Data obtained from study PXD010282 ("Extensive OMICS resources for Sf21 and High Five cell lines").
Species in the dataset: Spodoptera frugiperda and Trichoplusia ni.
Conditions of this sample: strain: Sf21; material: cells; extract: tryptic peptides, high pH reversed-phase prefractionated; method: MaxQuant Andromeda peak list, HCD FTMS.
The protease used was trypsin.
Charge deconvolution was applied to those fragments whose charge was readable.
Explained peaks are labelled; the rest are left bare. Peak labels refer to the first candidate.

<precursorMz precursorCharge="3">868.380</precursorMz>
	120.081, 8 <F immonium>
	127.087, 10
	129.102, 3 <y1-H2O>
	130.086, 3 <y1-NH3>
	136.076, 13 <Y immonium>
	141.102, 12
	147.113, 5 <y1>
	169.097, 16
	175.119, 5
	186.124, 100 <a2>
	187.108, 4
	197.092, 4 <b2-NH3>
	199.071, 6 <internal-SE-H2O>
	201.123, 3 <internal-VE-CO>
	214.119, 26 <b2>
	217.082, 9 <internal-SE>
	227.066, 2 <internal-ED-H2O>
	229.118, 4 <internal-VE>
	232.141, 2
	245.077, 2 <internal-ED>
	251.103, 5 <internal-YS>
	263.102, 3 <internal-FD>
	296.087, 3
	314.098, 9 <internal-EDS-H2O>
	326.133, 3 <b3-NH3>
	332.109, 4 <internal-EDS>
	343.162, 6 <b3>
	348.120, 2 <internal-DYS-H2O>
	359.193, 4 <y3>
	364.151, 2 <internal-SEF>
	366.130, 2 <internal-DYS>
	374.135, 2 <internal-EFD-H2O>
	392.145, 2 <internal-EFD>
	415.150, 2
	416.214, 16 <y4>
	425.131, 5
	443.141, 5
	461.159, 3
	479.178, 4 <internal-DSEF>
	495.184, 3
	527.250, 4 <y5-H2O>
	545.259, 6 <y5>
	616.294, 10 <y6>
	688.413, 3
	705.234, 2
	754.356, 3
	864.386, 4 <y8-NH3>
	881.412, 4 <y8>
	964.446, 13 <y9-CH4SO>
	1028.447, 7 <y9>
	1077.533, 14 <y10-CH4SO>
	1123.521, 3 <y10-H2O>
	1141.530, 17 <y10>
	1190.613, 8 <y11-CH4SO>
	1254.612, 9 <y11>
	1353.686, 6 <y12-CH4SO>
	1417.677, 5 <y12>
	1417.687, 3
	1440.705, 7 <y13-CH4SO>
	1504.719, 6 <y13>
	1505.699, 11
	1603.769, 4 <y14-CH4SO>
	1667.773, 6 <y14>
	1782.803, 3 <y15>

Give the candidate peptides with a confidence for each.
{"NVEDSEFDYSYILM[+15.9949]QHAEGPDK": "almost certain"}

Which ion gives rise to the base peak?
The peak at m/z 186.124 belongs to a2, i.e. the first 2 residues (NV), charge 1+, minus CO.

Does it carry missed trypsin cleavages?
Zero.

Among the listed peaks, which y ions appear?
y1, y3, y4, y5, y6, y8, y9, y10, y11, y12, y13, y14 and y15.